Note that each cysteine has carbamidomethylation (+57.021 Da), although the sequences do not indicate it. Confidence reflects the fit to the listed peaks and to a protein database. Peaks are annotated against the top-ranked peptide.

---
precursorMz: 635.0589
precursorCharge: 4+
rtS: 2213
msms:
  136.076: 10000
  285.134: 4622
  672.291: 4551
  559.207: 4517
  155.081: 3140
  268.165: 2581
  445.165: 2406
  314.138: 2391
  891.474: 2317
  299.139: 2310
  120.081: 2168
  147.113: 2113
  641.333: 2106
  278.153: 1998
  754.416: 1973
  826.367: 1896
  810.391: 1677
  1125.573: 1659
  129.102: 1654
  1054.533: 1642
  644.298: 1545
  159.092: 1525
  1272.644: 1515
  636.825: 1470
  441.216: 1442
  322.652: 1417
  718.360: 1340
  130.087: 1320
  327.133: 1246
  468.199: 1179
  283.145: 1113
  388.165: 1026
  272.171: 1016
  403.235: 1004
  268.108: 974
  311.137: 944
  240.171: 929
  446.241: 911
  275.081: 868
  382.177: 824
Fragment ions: 147.11 is y1 +K; 278.15 is y2 +M; 441.22 is y3 +Y; 641.33 is y5 +TV; 754.42 is y6 +I; 891.47 is y7 +H; 446.24 is y7^2; 1054.53 is y8 +Y; 1125.57 is y9 +A; 1272.64 is y10 +F; 636.83 is y10^2; 718.36 is y11^2 +Y; 285.13 is b2 +FH; 445.17 is b3 +C; 559.21 is b4 +N; 672.29 is b5 +I; 826.37 is b7 +PG; 129.10 is y1-H2O; 130.09 is y1-NH3; 644.30 is a5; 155.08 is int(PG); 268.17 is int(IPG); 275.08 is int(CN); 283.15 is int(YF-CO); 299.14 is int(YY-CO); 311.14 is int(YF); 327.13 is int(YY); 382.18 is int(YFA); 388.17 is int(CNI); 120.08 is immonium F; 136.08 is immonium Y
Peptide: FHCNIPGLYYFAYHITVYMK
Match confidence: 0.99
PTMs: only the fixed ones
Theoretical neutral mass: 2536.2072 Da
Matched intensity: 85%
Order not shown by the fragments: F1-H2, P6-G7, L8-Y9, T16-V17

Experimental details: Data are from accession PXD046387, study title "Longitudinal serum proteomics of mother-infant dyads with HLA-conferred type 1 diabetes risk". Sample origin: Homo sapiens. Sample conditions: material: cord blood serum; clinical group: HLA-conferred type 1 diabetes risk; time: birth. Digestion protease: trypsin. Peptides were fragmented with HCD and the spectra were recorded on Q Exactive HF.